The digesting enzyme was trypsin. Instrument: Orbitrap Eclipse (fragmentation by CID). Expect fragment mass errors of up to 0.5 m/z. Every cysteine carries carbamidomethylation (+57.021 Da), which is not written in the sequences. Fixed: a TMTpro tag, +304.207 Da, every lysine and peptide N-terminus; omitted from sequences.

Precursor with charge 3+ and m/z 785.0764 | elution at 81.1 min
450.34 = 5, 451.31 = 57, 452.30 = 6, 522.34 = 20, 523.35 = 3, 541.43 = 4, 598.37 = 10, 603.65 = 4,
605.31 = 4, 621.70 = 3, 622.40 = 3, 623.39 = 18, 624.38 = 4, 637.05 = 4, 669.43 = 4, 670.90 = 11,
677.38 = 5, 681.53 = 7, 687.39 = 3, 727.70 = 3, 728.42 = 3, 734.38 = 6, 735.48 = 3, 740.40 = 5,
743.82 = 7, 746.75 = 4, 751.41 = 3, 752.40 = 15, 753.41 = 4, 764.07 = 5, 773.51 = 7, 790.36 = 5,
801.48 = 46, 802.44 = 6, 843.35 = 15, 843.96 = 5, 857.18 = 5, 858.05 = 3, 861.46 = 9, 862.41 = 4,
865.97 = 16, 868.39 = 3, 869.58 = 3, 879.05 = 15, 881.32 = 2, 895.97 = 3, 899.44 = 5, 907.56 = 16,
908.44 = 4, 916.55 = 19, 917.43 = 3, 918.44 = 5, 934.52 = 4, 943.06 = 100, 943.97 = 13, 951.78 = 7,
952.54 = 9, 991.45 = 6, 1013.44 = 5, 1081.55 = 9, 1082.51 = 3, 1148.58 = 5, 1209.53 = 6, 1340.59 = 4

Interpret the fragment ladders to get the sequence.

Taking the precursor at m/z 785.0764 with its charge of 3+, we get a neutral mass of 2352.207 Da.

The y ladder begins at 19.018 (water plus a proton) and is read from the C-terminus:
y1 451.31: +432.29 = K(+304.21)
y2 522.34: +71.03 = A
y3 623.39: +101.05 = T
y4 752.40: +129.01 = E
y5 899.44: +147.04 = F
Difference between MH+ and the last y ion: 1453.77 = residues left unassigned

b series, N-terminal end first, starting from the mass of a proton (1.007):
b(n) 677.38: +676.37 = a gap consistent with W + W, after taking off the terminal +304.21
b(n) 790.36: +112.98 = L/I
b(n) 861.46: +71.10 = A
b(n) 918.44: +56.98 = G
b(n) 1081.55: +163.11 = Y
b(n) 1209.53: +127.98 = Q
b(n) 1340.59: +131.06 = M

Joining the ladders at b 1340.59 and y 899.44: 114.19 = N

So far the sequence reads [676.37]LAGYQMNFETAK, with masses in place of the unread parts. L stands for leucine or isoleucine, which have the same mass.

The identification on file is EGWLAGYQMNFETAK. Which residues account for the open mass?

[+304.2071]-EGW accounts for the 676.37 gap (calc. 676.351).
Peptide mass: 2352.207 Da (calculated).

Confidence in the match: 99%
Fragment assignments: {"b14-H2O 2+": 943.06, "y1": 451.31, "b11 2+": 801.48, "y2": 522.34, "b13 2+": 916.55, "y3": 623.39, "b12 2+": 865.97, "b13-H2O 2+": 907.56, "y4": 752.40, "b9 2+": 670.90, "b7": 1081.55, "b5": 861.46, "y1 iso1": 452.30, "b8": 1209.53, "y4-H2O": 734.38, "y5": 899.44, "b4": 790.36, "b6": 918.44, "b3": 677.38, "b9": 1340.59, "y4 iso1": 753.41, "y3 iso1": 624.38, "b5 iso1": 862.41, "b7 iso1": 1082.51, "y2 iso1": 523.35}